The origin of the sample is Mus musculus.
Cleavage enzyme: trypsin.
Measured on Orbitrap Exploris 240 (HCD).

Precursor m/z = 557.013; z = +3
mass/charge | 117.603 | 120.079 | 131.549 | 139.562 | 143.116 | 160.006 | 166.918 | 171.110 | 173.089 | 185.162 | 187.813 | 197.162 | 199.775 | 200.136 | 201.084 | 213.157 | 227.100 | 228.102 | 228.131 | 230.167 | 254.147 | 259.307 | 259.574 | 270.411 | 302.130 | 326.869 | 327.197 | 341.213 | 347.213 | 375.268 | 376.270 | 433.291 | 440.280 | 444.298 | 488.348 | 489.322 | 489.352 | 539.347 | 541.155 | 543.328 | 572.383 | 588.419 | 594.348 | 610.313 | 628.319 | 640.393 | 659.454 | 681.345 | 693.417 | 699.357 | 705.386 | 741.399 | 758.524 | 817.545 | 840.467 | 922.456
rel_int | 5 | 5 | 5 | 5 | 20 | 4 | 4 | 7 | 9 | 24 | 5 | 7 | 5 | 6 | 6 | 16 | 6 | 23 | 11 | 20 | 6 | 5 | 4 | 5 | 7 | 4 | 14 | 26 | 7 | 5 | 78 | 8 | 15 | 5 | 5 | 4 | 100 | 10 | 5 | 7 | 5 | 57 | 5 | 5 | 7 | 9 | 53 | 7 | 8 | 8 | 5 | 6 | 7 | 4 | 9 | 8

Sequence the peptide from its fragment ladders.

The 3+ precursor at m/z 557.013 corresponds to a neutral mass of 1668.017 Da.

y ions in order from the C-terminus, measured from water plus a proton (19.018):
y1 376.270: +357.252 = K(+229.16)
y2 489.352: +113.082 = L/I
y3 588.419: +99.067 = V
y4 659.454: +71.035 = A
y5 758.524: +99.070 = V
Interval from the last y ion to the full peptide (MH+): 910.50 = residues not identified by this step

b series, read from the N-terminus, starting from a proton (1.007):
b2 213.157: +212.150 = a gap that could be L/I + V
b3 341.213: +128.056 = Q
b4 440.280: +99.067 = V
b5 539.347: +99.067 = V
b6 640.393: +101.046 = T
b8 840.467: +200.074 = a gap that could be A + E

The complement of y 758.524 lies 71.04 from b 840.467: A

Reading, N- to C-terminus: [gap 212.150]QVVT[gap 200.074]AVAVLK(+229.16) (unresolved stretches are given as masses). Read L as L or I.

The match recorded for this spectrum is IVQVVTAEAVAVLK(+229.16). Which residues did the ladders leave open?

IV accounts for the 212.150 gap (calc. 212.152).
AE accounts for the 200.074 gap (calc. 200.080).
Its calculated mass is 1668.039 Da, and the precursor gives 1668.017.

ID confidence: 0.99
Identified fragments:
y2: 489.352
y1: 376.270
y3: 588.419
y4: 659.454
b3: 341.213
a2: 185.162
internal AV-CO: 143.116
tag ion: 230.167
b2: 213.157
b4: 440.280
internal VQV: 327.197
internal VQ: 228.131
b5: 539.347
internal TA: 173.089
b8: 840.467
b6: 640.393
b7-H2O: 693.417
internal TAE: 302.130
y5: 758.524
internal AV: 171.110
internal AE: 201.084
internal VQ-CO: 200.136